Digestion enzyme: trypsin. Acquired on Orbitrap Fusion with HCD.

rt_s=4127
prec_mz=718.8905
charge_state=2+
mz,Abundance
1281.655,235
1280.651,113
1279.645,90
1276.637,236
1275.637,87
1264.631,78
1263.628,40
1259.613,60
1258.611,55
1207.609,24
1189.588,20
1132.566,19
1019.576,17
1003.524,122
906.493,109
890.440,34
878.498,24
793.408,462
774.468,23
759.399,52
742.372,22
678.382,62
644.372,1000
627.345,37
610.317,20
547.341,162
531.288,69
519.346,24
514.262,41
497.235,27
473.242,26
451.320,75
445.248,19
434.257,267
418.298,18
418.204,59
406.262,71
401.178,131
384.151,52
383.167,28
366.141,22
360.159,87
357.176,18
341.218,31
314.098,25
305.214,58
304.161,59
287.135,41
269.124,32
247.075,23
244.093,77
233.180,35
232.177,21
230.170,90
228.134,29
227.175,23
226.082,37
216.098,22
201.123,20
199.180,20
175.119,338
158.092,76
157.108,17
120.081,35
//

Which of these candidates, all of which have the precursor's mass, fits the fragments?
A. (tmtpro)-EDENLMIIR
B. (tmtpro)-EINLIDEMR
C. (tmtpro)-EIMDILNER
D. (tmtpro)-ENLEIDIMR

C, that is, (tmtpro)-EIMDILNER.

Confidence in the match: high
Assigned peaks:
  175.119 y1
  304.161 y2
  418.204 y3
  531.288 y4
  644.372 y5
  759.399 y6
  890.440 y7
  1003.524 y8
  434.257 b1
  547.341 b2
  678.382 b3
  793.408 b4
  906.493 b5
  1019.576 b6
  157.108 y1-18
  158.092 y1-17
  287.135 y2-17
  401.178 y3-17
  514.262 y4-17
  627.345 y5-17
  742.372 y6-17
  406.262 a1
  519.346 a2
  878.498 a5
  199.180 internal IL-28
  216.098 internal NE-28
  226.082 internal NE-18
  227.175 internal IL
  228.134 internal LN
  244.093 internal NE
  247.075 internal MD
  341.218 internal ILN
  357.176 internal LNE
  360.159 internal IMD
  473.242 internal IMDI
  305.214 intact tag